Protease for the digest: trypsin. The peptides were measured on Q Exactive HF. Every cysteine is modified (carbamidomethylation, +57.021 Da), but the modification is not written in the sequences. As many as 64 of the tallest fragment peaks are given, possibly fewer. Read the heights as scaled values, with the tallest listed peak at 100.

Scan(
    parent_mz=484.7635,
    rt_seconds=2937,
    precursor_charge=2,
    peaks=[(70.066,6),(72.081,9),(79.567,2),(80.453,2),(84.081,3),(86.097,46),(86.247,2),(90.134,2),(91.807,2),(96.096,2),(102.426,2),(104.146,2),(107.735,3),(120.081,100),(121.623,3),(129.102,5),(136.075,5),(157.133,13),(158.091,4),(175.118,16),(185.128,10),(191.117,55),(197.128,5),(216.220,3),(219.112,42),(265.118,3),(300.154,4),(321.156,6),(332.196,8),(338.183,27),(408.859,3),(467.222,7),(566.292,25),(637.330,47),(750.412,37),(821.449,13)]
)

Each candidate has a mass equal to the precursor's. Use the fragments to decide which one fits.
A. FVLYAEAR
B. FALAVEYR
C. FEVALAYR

The answer is B.

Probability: 0.99
Peak assignments: 120.081 is immonium F, 191.117 is a2, 637.330 is y5, 86.097 is immonium L/I, 219.112 is b2, 750.412 is y6, 338.183 is y2, 566.292 is y4, 175.118 is y1, 157.133 is internal AL-CO, 821.449 is y7, 185.128 is internal AL, 72.081 is immonium V, 332.196 is b3, 467.222 is y3, 321.156 is y2-NH3, 136.075 is immonium Y, 158.091 is y1-NH3, 300.154 is internal AVE